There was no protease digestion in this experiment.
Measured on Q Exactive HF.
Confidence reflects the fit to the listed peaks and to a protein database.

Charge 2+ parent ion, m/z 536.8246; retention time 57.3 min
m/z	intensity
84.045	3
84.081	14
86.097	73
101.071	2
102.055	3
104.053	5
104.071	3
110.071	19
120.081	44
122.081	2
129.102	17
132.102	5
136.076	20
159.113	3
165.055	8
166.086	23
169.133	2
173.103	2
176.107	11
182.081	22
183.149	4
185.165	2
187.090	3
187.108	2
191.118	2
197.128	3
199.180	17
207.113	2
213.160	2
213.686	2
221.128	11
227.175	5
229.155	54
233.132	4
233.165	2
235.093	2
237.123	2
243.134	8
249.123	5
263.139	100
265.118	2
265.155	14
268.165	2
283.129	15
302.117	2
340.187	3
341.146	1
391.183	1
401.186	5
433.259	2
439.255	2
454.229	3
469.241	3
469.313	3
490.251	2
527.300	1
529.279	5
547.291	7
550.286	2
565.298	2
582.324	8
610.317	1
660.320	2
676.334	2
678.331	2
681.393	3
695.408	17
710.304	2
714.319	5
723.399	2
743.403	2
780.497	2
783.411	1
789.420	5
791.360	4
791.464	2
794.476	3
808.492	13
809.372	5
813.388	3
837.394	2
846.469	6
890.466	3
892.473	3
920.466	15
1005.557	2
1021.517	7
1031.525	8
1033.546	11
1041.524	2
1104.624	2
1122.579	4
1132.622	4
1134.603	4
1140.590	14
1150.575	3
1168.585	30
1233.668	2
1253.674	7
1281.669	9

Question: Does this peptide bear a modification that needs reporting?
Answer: No.

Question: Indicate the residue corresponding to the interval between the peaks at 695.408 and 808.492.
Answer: The residue matching the gap of 113.084 is leucine or isoleucine (L/I), residue mass 113.084.

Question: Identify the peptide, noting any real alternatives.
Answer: IIKNPEIVF, 0.99

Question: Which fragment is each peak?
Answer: {"immonium L/I": 86.10, "immonium F": 120.08, "y1": 166.09, "a2": 199.18, "b6": 695.41, "immonium K-NH3": 84.08, "y2": 265.16, "b7": 808.49, "y7": 846.47, "b2": 227.18, "immonium E": 102.06, "b4": 469.31, "int. KNPE": 469.24, "int. NPEI": 454.23, "int. PEI": 340.19, "immonium E-H2O": 84.05, "int. PEIV": 439.26, "a7": 780.50, "b7-NH3": 791.46, "int. NPE": 341.15}

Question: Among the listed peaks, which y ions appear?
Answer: y1, y2 and y7.

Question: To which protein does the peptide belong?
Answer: Intermembrane lipid transfer protein VPS13A (VPS13A, Q96RL7, Homo sapiens), residues 1557 to 1565.

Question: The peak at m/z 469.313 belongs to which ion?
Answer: What appears at m/z 469.313 is b4, namely the first 4 residues (IIKN), charge 1+.